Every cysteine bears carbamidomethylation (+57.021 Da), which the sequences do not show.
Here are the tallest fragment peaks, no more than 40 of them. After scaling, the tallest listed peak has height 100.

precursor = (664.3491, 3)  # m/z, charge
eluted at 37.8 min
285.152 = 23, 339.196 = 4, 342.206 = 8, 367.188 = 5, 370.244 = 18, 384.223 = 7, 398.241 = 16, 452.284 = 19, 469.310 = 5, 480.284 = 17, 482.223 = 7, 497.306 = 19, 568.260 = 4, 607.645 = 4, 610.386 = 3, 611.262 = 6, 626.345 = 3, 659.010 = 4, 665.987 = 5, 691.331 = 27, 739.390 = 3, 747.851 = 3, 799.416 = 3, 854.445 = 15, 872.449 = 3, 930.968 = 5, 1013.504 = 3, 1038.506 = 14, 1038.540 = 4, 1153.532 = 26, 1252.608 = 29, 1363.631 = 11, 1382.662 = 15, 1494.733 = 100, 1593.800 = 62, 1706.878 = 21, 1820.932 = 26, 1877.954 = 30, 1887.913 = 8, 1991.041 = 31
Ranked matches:
1. LGNLVLEVN(deam)GLEKEYGDK | high
Modifications: deamidation on N9 | Chemical formula: C88H143N21O31 | Calculated mass: 1990.0259 Da | Precursor error: -0.2 ppm | Explained intensity: 83% | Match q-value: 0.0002 | From protein: Energy-dependent translational throttle protein EttA (ettA, A0A0H3CA59)
Peak labels: 482.223 y4; 611.262 y5; 1038.506 y9; 1153.532 y10; 1252.608 y11; 691.331 y12^2; 1494.733 y13; 1593.800 y14; 1706.878 y15; 1820.932 y16; 607.645 y16^3; 1877.954 y17; 285.152 b3; 398.241 b4; 497.306 b5; 610.386 b6; 568.260 y10-H2O^2; 1363.631 y12-H2O; 930.968 y17-NH3^2; 480.284 b5-NH3; 370.244 a4; 469.310 a5; 1991.041 precursor; 384.223 int(GNLV)

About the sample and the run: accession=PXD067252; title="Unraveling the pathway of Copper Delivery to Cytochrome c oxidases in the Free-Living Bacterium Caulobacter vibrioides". Taxonomy: Caulobacter vibrioides NA1000. Sample conditions: strain: NA1000; material: whole cells. Proteins were digested with trypsin. Acquired on timsTOF Pro.